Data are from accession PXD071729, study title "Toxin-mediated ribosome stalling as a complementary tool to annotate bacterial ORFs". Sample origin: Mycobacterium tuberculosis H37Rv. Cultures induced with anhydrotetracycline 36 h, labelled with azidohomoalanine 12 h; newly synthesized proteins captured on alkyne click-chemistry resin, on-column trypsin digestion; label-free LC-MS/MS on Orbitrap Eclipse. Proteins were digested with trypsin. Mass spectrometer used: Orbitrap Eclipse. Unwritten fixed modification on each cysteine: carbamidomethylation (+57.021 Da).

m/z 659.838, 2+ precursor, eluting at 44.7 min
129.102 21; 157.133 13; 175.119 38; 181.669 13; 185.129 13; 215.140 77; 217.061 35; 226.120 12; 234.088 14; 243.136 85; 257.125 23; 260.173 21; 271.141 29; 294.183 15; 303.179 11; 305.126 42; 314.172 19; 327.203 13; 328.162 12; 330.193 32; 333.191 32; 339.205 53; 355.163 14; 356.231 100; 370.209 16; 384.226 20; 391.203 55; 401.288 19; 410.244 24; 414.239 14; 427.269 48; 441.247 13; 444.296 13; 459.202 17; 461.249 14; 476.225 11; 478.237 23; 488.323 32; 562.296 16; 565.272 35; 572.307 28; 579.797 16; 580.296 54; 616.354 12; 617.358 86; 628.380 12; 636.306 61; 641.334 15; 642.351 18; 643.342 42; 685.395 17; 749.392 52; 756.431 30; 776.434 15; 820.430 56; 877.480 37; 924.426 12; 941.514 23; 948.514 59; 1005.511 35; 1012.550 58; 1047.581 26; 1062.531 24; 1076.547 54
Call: LEAGQALASSPM[Oxidation]K (99%)
Calculated monoisotopic mass: 1317.6599 Da | Share of listed intensity explained: 40% | Organism: Mycobacterium tuberculosis
Explained peaks:
243.136  b2
215.140  a2
636.306  y6
1012.550  y11-64
820.430  y8
391.203  y3
1076.547  y11
749.392  y7
1005.511  y10
565.272  y5
572.307  y6-64
478.237  y4
941.514  y10-64
257.125  internal-AGQ
129.102  y1-18
384.226  internal-QALA
314.172  b3
685.395  y7-64
414.239  y4-64
327.203  y3-64
328.162  internal-AGQA
Likely also present: AAQVATTLTGTQR, 2+, precursor 659.36. Ions: y1 175.119, b3 271.141, y2 303.179, b4 370.209, b5 441.247, y4 461.249, y5 562.296, b7 643.342, b8 756.431, y7 776.434, y8 877.480, y9 948.514, y10 1047.581